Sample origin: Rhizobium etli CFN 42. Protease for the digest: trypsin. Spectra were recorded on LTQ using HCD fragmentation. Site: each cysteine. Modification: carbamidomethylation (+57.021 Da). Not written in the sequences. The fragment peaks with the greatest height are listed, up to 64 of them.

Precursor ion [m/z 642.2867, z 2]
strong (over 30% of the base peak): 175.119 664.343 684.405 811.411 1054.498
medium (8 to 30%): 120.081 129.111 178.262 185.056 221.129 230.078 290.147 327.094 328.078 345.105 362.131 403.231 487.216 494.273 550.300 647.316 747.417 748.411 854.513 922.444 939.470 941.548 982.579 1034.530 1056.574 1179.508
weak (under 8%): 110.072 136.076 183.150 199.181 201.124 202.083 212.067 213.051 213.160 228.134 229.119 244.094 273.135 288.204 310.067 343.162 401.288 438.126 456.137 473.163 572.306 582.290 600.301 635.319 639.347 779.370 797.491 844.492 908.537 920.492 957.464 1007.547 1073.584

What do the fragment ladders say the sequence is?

The precursor ion at m/z 642.2867 carries charge 2+, so its neutral mass is 1282.559 Da.

y ladder from the C-terminus, baseline water + proton = 19.018:
y1 175.119: +156.101 = R
y2 290.147: +115.028 = D
y3 403.231: +113.084 = L/I
y4 550.300: +147.069 = F
y5 664.343: +114.043 = N
y6 811.411: +147.068 = F
y7 939.470: +128.059 = Q
y8 1054.498: +115.028 = D
Step from the last y ion to MH+: 229.07 = a gap that may be D + N (this step gives no order)

The b ions, taken from the N-terminus, build up from a proton (1.007):
b2 230.078: +229.071 = a gap that may be D + N (this step gives no order)
b3 345.105: +115.027 = D
b4 473.163: +128.058 = Q

Putting the steps together: <229.071>DQFNFLDR. This is not a full sequence. Leu and Ile weigh the same, so both are written L.

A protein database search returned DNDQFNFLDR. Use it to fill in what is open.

DN accounts for the 229.071 gap (calc. 229.070).
Calculated mass 1282.558 Da; observed 1282.559 Da.

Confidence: 0.99
Labelled peaks: 120.081 -> imm(F); 175.119 -> y1; 201.124 -> LD-CO internal; 202.083 -> a2; 212.067 -> b2-H2O; 213.051 -> b2-NH3; 229.119 -> LD internal; 230.078 -> b2; 244.094 -> DQ internal; 290.147 -> y2; 327.094 -> b3-H2O; 328.078 -> b3-NH3; 345.105 -> b3; 403.231 -> y3; 456.137 -> b4-NH3; 473.163 -> b4; 550.300 -> y4; 647.316 -> y5-NH3; 664.343 -> y5; 811.411 -> y6; 922.444 -> y7-NH3; 939.470 -> y7; 1054.498 -> y8